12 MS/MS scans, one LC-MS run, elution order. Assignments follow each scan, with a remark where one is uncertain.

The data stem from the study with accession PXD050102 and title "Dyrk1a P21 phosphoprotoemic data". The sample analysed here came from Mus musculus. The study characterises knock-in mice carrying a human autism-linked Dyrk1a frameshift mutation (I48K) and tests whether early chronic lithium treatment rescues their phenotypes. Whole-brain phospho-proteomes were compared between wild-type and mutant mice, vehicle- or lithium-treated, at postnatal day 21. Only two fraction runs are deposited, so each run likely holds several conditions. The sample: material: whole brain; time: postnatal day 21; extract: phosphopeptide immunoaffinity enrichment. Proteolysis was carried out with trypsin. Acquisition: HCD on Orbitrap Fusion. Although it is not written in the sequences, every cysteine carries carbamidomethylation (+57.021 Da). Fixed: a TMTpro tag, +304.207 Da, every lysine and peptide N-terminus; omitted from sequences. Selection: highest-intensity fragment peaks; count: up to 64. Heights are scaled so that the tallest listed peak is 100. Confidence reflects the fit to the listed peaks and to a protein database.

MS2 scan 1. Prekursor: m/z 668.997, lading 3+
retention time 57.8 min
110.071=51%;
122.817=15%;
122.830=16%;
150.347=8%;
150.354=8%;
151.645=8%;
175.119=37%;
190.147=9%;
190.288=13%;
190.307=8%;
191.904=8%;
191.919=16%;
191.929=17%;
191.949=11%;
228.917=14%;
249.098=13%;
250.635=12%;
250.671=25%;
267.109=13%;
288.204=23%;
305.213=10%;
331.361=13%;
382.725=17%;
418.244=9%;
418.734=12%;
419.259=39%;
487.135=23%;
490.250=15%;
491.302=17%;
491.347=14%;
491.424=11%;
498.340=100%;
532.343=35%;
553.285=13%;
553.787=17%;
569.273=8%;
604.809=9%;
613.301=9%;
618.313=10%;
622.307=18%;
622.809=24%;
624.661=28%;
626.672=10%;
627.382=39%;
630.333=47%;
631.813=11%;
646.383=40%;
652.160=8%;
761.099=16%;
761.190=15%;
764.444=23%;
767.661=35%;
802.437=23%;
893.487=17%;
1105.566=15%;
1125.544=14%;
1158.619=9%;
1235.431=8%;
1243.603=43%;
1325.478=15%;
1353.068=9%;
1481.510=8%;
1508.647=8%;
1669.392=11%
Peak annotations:
175.12 → y1
288.20 → y2
498.34 → y4
627.38 → y5
764.44 → y6
382.73 → y6^2
893.49 → y7
1105.57 → y9
553.29 → y9^2
419.26 → b1
532.34 → b2
646.38 → b3
802.44 → b5-H3PO4
110.07 → Imm-H
305.21 → intact tag
553.79 → y9^2 M+1
ID: NINSS[+79.9663]PDEHEPLLR
How sure: 0.85
Alternatives: NINS[+79.9663]SPDEHEPLLR, 0.15
The peaks do not settle the modification site.
Share of listed intensity explained: 42% | Cleavage: one end was not made by the enzyme | Order taken from the database: S4-S5, P6-D7, P11-L12

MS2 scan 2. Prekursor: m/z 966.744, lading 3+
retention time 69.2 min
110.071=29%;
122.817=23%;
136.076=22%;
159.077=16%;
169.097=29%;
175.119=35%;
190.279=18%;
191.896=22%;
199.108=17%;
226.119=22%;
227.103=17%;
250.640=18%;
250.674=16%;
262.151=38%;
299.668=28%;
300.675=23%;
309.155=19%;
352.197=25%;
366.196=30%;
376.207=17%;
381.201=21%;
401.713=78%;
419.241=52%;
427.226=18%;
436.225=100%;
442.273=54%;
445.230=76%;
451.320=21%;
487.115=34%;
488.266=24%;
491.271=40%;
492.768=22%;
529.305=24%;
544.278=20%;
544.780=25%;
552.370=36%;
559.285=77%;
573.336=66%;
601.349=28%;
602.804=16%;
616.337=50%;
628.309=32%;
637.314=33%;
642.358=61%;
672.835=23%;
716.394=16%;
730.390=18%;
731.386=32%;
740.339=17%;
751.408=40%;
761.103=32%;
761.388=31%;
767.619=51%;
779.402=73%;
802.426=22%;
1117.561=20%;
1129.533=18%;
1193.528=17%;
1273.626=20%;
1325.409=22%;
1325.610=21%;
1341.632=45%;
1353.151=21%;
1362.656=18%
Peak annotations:
175.12 → y1
419.24 → y3
442.27 → b1
529.31 → b2
616.34 → b3
779.40 → b4
488.27 → y4-H3PO4
601.35 → y5-H3PO4
730.39 → y6-H3PO4
299.67 → b3-H2O^2
761.39 → b4-H2O
381.20 → b4-H2O^2
544.28 → b8-H2O^2
751.41 → a4
226.12 → internal PAG
110.07 → Imm-H
136.08 → Imm-Y
544.78 → b8-H2O^2 M+1
ID: HSSYPAGTEEDEGM[+15.9949]EEELS[+79.9663]PFR at M+1
How sure: 0.90
Share of listed intensity explained: 29% | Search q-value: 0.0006 | Order taken from the database: P5-S19, P20-F21

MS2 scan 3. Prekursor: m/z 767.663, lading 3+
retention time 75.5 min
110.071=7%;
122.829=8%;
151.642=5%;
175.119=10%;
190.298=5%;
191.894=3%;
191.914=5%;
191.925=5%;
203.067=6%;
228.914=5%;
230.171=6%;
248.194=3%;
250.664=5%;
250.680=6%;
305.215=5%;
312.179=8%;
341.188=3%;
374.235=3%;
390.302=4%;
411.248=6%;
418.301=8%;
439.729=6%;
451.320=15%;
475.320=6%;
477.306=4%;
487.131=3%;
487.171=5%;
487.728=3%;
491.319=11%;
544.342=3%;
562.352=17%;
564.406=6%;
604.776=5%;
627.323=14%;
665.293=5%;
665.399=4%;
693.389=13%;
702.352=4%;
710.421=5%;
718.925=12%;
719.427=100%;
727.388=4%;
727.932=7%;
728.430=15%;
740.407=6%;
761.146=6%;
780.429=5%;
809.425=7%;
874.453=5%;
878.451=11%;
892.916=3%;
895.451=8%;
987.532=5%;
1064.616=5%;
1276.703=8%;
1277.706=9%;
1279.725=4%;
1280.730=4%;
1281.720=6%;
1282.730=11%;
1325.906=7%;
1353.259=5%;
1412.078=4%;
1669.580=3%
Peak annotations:
175.12 → y1
312.18 → y2
411.25 → y3
627.32 → y5
740.41 → y6
418.30 → b1
475.32 → b2
562.35 → b3
693.39 → b4
780.43 → b5
895.45 → b6
809.43 → y7-H3PO4
544.34 → b3-H2O
390.30 → a1
665.40 → a4
110.07 → Imm-H
305.22 → intact tag
ID: IGSMSDES[+79.9663]DSS[+79.9663]LSEVHR at M+1
How sure: 0.65
Alternatives: IGSMSDESDS[+79.9663]S[+79.9663]LSEVHR at M+1, 0.20; IGSMSDES[+79.9663]DS[+79.9663]SLSEVHR at M+1, 0.10
The peaks do not settle the modification site.

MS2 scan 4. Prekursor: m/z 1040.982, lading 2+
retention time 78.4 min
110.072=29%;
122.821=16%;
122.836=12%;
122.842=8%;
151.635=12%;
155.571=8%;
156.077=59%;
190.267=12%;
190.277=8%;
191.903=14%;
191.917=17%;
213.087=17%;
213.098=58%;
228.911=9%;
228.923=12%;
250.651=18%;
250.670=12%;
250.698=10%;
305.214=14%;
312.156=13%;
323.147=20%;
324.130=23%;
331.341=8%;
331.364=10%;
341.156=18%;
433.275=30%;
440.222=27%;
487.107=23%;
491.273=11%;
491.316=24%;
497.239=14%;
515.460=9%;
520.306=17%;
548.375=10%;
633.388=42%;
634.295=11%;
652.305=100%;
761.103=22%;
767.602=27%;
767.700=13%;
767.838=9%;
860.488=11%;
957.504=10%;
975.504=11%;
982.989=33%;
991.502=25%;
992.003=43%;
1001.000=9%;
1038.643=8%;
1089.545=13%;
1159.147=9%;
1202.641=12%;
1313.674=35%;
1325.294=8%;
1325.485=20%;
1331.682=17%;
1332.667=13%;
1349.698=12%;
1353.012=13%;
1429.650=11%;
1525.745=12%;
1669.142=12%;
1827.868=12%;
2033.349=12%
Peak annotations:
156.08 → y1
213.10 → y2
341.16 → y3
440.22 → y4
652.31 → y6
433.28 → b1
520.31 → b2
633.39 → b3
1429.65 → b10
323.15 → y3-H2O
324.13 → y3-NH3
634.30 → y6-H2O
860.49 → b6-H3PO4
975.50 → b7-H3PO4
1089.55 → b8-H3PO4
1202.64 → b9-H3PO4
1331.68 → b10-H3PO4
213.09 → internal PD
312.16 → internal PDV
497.24 → internal PDVQG
110.07 → Imm-H
305.21 → intact tag
ID: QSLS[+79.9663]SADNLEPDVQGH
How sure: 0.50
Alternatives: QSLSS[+79.9663]ADNLEPDVQGH, 0.50
The peaks do not settle the modification site.

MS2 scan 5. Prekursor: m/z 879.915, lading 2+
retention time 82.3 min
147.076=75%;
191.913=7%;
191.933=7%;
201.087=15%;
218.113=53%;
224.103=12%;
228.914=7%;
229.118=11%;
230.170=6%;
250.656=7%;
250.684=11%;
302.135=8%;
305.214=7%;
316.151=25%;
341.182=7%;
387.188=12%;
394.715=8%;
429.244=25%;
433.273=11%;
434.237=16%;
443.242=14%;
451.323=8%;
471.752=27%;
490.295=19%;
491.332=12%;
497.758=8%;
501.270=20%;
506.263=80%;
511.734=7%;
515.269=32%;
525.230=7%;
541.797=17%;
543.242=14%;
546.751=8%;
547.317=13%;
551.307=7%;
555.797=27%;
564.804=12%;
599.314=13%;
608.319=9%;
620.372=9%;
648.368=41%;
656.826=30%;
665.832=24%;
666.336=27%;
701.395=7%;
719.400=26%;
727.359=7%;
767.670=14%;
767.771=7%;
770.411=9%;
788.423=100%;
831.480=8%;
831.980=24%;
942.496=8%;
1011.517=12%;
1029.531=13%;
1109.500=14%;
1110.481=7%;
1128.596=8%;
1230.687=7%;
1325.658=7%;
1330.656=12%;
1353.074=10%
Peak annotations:
147.08 → y1
218.11 → y2
490.30 → b2
547.32 → b3
648.37 → b4
719.40 → b5
201.09 → y2-NH3
701.40 → b5-H2O
788.42 → b6-H3PO4
942.50 → b8-H3PO4
1029.53 → b9-H3PO4
1109.50 → b9-H2O
1110.48 → b9-NH3
1128.60 → b10-H3PO4
1330.66 → b12-H3PO4
620.37 → a4
302.14 → internal VSD
316.15 → internal SDL
341.18 → internal PGSV
387.19 → internal SDLA
543.24 → internal PGSVSD
305.21 → intact tag
ID: GQGTAS[+79.9663]PGSVSDLAQ
How sure: 0.98
Share of listed intensity explained: 44% | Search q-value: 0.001 | Cleavage: one end was not made by the enzyme | Order taken from the database: G1-Q2, S6-L13

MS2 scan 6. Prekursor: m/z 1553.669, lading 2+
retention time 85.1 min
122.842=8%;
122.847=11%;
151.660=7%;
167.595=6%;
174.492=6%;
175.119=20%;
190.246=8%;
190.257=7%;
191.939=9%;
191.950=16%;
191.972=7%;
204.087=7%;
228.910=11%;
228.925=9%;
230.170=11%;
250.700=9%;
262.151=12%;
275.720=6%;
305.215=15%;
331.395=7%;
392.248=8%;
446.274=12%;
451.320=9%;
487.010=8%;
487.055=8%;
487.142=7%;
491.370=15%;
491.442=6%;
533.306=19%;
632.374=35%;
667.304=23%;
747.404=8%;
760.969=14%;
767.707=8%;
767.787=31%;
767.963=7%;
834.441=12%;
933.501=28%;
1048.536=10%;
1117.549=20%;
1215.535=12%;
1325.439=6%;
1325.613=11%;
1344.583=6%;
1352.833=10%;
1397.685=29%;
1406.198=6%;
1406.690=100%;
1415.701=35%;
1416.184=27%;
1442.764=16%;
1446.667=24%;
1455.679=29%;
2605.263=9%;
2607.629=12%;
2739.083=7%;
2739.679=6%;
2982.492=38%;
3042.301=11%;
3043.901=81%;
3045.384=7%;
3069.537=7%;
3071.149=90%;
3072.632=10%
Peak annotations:
175.12 → y1
262.15 → y2
446.27 → y4
533.31 → y5
632.37 → y6
747.40 → y7
834.44 → y8
933.50 → y9
1048.54 → y10
1215.54 → y11
392.25 → b1
667.30 → b3
1442.76 → b8
1117.55 → y11-H3PO4
305.22 → intact tag
ID: SCDNASAKS[+79.9663]S[+79.9663]DS[+79.9663]DVSDVSAISR
How sure: 0.70
Alternatives: SCDNAS[+79.9663]AKS[+79.9663]SDS[+79.9663]DVSDVSAISR, 0.15; SCDNAS[+79.9663]AKSS[+79.9663]DS[+79.9663]DVSDVSAISR, 0.10
The peaks do not settle the modification site.

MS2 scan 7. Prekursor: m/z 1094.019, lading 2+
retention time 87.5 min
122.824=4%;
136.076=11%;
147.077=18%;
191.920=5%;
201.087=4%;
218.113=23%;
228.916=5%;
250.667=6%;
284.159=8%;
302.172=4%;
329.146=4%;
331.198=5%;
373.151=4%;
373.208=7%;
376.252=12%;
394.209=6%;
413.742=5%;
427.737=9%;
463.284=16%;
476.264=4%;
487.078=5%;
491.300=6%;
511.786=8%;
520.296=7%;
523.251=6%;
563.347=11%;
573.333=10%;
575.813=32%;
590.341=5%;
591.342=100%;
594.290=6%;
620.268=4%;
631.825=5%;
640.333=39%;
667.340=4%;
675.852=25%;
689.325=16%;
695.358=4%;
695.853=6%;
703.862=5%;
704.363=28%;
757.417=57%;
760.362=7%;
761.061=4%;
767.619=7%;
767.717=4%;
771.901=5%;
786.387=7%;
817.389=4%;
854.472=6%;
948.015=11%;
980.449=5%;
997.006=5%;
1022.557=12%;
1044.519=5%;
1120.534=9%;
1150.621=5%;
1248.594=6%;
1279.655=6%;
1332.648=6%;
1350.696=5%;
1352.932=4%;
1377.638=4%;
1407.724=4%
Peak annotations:
147.08 → y1
218.11 → y2
331.20 → y3
1332.65 → y13
376.25 → b1
463.28 → b2
591.34 → b3
1120.53 → b8
1248.59 → b9
1377.64 → b10
201.09 → y2-NH3
573.33 → b3-H2O
757.42 → b5-H3PO4
854.47 → b6-H3PO4
1022.56 → b8-H3PO4
1150.62 → b9-H3PO4
1279.66 → b10-H3PO4
1350.70 → b11-H3PO4
1407.72 → b12-H3PO4
563.35 → a3
284.16 → internal STL-H2O
302.17 → internal STL
329.15 → internal AQE
373.21 → internal STLA
394.21 → internal PPAQ
523.25 → internal PPAQE
594.29 → internal PPAQEA
136.08 → Imm-Y
ID: ASQPS[+79.9663]PPAQEAGYSTLAQ
How sure: 0.99
Share of listed intensity explained: 55% | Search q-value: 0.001 | Cleavage: one end was not made by the enzyme | Order taken from the database: P4-S5, P6-A8, A11-T15

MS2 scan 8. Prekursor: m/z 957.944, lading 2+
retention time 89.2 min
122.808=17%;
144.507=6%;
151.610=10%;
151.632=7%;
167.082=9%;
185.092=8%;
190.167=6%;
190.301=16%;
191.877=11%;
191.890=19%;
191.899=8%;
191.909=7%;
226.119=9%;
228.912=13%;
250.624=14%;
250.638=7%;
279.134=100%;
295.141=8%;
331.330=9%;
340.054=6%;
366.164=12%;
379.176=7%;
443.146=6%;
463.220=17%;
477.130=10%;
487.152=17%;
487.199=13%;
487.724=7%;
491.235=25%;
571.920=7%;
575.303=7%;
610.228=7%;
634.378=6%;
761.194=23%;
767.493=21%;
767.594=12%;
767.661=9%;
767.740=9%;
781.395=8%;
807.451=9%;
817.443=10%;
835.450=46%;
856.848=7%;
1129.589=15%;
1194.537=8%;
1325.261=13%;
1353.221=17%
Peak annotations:
279.13 → y2
366.16 → y3
463.22 → y4
634.38 → b3
835.45 → b5
817.44 → b5-H2O
1129.59 → b8-H3PO4
807.45 → a5
ID: DTLSNPQS[+79.9663]PQPSPY
How sure: 0.90
Share of listed intensity explained: 34% | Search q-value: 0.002 | Cleavage: one end was not made by the enzyme | Order taken from the database: D1-L3, S4-N5, P6-Q10, P13-Y14

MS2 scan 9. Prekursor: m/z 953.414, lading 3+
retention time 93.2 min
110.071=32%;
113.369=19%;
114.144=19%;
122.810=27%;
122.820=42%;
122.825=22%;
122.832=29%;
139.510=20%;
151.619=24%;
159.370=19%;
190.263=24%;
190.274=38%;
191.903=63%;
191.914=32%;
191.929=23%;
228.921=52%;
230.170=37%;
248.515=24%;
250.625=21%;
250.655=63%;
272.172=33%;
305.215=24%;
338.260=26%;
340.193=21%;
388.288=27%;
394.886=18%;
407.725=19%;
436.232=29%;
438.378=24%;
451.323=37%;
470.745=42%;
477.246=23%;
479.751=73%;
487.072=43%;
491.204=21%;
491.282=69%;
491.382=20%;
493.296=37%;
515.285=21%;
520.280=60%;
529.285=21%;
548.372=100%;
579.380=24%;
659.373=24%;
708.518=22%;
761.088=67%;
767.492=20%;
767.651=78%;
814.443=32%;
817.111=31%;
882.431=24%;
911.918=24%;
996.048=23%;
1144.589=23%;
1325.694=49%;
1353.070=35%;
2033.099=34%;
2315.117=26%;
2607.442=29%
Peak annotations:
451.32 → y1
548.37 → y2
493.30 → b2
814.44 → b5
407.73 → b5^2
436.23 → b6^2
479.75 → b7^2
529.29 → b8^2
1144.59 → b9
659.37 → b4-H2O
470.75 → b7-H2O^2
520.28 → b8-H2O^2
110.07 → Imm-H
305.22 → intact tag
ID: STPSHGSVSS[+79.9663]LNS[+79.9663]TGS[+79.9663]LS[+79.9663]PK
How sure: 0.25
Alternatives: STPSHGSVSSLNS[+79.9663]T[+79.9663]GS[+79.9663]LS[+79.9663]PK, 0.25; STPSHGSVSS[+79.9663]LNS[+79.9663]T[+79.9663]GSLS[+79.9663]PK, 0.20; STPSHGSVSS[+79.9663]LNST[+79.9663]GS[+79.9663]LS[+79.9663]PK, 0.15; something unlisted, 0.15
The peaks do not settle the modification site.

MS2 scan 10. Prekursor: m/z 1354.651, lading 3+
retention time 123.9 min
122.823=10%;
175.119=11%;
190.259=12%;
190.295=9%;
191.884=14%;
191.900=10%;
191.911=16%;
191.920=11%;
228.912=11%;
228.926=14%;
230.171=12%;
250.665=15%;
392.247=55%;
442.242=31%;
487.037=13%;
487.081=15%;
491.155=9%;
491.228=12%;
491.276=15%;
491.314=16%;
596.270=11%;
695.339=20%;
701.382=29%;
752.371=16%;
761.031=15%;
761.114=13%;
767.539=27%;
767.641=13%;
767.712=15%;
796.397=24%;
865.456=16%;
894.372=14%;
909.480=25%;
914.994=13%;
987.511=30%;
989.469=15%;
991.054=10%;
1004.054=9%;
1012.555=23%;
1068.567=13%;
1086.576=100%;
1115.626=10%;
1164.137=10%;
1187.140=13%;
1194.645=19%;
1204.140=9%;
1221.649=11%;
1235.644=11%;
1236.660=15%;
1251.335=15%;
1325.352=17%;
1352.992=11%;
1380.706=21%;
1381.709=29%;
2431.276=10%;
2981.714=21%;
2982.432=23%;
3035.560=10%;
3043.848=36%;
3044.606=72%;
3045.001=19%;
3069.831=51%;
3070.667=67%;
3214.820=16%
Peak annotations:
175.12 → y1
894.37 → y7
392.25 → b1
701.38 → b4
987.51 → b7
1086.58 → b8
442.24 → y4-H3PO4
796.40 → y7-H3PO4
909.48 → y8-H3PO4
1012.56 → y15-H3PO4^2
1068.57 → b8-H2O
1380.71 → b11-H3PO4
596.27 → internal PPDQSA
1381.71 → b11-H3PO4 M+1
ID: SPPDQSAVPNT[+79.9663]PPST[+79.9663]PVKLEEDLPQEPTS[+79.9663]R
How sure: 0.30
Alternatives: SPPDQSAVPNT[+79.9663]PPST[+79.9663]PVKLEEDLPQEPT[+79.9663]SR, 0.25; SPPDQSAVPNT[+79.9663]PPS[+79.9663]TPVKLEEDLPQEPTS[+79.9663]R, 0.10; SPPDQSAVPNT[+79.9663]PPS[+79.9663]TPVKLEEDLPQEPT[+79.9663]SR, 0.10; something unlisted, 0.25
The peaks do not settle the modification site.

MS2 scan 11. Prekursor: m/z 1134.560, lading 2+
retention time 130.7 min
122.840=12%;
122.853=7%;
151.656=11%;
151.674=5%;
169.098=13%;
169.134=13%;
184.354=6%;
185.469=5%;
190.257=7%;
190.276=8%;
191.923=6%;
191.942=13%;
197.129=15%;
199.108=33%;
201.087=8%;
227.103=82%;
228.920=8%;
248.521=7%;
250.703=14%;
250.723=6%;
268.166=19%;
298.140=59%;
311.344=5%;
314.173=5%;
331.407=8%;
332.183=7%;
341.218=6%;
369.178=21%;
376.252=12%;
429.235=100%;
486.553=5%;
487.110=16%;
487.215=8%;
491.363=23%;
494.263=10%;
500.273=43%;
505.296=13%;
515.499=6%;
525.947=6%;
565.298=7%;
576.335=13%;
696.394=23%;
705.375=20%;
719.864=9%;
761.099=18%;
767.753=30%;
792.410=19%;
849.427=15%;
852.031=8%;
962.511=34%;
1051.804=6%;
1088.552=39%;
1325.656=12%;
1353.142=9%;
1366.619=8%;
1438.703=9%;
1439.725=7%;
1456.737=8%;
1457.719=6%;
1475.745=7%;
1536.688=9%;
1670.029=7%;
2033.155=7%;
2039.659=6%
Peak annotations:
332.18 → y3
429.24 → y4
500.27 → y5
696.39 → y7
376.25 → b1
505.30 → b2
576.34 → b3
705.38 → b4
792.41 → b5
849.43 → b6
962.51 → b7
314.17 → y3-H2O
1088.55 → b9-H3PO4
1366.62 → b11-H2O
268.17 → internal PVA
298.14 → internal APE
369.18 → internal APEA
494.26 → internal PVAPE
565.30 → internal PVAPEA
ID: AEAESGLGS[+79.9663]PTSTPVAPEAL
How sure: 0.95
Share of listed intensity explained: 47% | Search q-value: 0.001 | Cleavage: one end was not made by the enzyme | Order taken from the database: G8-T13, P14-V15, E18-L20

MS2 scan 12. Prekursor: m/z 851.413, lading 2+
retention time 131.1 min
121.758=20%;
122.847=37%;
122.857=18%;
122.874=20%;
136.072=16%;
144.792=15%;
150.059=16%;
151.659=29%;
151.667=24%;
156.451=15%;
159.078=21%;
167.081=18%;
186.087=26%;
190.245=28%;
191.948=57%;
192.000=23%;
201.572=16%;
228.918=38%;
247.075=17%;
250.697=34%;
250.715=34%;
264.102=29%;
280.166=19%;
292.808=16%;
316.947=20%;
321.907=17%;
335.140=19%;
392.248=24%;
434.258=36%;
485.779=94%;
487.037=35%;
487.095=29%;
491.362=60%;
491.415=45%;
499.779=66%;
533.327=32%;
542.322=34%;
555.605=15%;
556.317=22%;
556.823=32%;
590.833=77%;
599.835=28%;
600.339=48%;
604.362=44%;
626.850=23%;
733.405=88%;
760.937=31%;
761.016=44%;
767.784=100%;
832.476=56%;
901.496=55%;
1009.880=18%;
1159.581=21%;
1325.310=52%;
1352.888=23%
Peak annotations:
150.06 → y1
264.10 → y2
335.14 → y3
434.26 → b1
533.33 → b2
604.36 → b3
733.41 → b4
832.48 → b5
247.08 → y2-NH3
901.50 → b6-H3PO4
ID: EVAEVS[+79.9663]PLSAANM
How sure: 0.99
Share of listed intensity explained: 21% | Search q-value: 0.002 | Cleavage: one end was not made by the enzyme | Order taken from the database: S6-A10